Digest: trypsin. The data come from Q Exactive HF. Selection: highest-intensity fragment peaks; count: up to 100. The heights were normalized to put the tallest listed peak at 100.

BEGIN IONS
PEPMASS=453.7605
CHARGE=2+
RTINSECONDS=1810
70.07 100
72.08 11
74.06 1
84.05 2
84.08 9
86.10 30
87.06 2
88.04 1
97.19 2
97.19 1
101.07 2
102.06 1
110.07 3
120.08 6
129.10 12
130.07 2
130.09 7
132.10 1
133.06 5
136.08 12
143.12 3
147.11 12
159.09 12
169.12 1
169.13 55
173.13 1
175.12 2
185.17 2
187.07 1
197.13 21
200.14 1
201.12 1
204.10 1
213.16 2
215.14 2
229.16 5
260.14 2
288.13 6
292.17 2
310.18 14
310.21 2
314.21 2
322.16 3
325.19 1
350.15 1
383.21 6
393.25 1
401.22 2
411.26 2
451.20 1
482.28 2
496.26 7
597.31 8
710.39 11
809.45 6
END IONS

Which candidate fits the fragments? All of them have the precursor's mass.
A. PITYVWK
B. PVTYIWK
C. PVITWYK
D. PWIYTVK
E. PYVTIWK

C (PVITWYK).

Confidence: almost certain
Peaks accounted for:
- 147.11: y1+
- 310.18: y2+
- 496.26: y3+
- 597.31: y4+
- 710.39: y5+
- 809.45: y6+
- 197.13: b2+
- 310.21: b3+
- 411.26: b4+
- 129.10: y1-H2O+
- 130.09: y1-NH3+
- 292.17: y2-H2O+
- 393.25: b4-H2O+
- 169.13: a2+
- 185.17: internal-VI-CO
- 213.16: internal-VI
- 215.14: internal-IT
- 260.14: internal-TW-CO
- 288.13: internal-TW
- 314.21: internal-VIT
- 322.16: internal-WY-CO
- 350.15: internal-WY
- 383.21: internal-ITW-H2O
- 401.22: internal-ITW
- 451.20: internal-TWY
- 70.07: P immonium
- 72.08: V immonium
- 74.06: T immonium
- 84.08: K-NH3 immonium
- 86.10: L/I immonium
- 136.08: Y immonium
- 159.09: W immonium